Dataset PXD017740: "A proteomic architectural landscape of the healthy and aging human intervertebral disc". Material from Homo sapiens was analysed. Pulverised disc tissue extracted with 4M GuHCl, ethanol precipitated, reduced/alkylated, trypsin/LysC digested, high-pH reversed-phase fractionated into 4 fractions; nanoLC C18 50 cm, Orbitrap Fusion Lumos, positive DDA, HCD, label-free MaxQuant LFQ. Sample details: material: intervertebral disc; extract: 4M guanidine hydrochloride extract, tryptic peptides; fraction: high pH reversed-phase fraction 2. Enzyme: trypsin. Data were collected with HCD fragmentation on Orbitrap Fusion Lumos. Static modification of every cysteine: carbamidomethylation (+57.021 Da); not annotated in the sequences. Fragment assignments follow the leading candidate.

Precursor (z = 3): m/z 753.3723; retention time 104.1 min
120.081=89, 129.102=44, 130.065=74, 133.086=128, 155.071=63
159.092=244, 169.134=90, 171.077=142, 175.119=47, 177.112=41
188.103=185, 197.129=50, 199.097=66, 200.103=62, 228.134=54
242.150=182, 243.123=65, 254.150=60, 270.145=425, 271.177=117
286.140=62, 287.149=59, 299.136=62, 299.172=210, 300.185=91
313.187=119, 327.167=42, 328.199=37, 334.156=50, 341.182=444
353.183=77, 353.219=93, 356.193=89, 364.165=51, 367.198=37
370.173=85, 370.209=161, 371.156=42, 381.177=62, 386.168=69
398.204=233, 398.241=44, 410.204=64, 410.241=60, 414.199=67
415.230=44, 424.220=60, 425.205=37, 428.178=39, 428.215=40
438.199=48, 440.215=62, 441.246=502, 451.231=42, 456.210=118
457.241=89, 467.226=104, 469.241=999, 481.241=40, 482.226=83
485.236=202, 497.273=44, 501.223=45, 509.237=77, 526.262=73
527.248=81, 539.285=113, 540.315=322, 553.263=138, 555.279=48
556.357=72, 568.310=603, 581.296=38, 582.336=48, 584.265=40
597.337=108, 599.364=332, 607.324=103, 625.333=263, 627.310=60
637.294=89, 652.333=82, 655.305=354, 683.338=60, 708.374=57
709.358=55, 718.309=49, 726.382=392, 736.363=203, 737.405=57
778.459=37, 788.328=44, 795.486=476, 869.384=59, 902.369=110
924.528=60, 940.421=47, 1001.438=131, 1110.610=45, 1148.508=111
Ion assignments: 795.486 is y7; 599.364 is y5; 159.092 is imm. W; 1001.438 is b9; 1148.508 is b10; 902.369 is b8; 300.185 is y5++; 120.081 is imm. F; 924.528 is y8; 582.336 is y5-NH3; 175.119 is y1; 1110.610 is y9; 501.223 is b9++; 788.328 is b7; 778.459 is y7-NH3
Assignment: DVTHSTM[+15.9949]NVFWEPVPGK[+43.0058]VR (low)
Precursor neutral mass: 2257.095 Da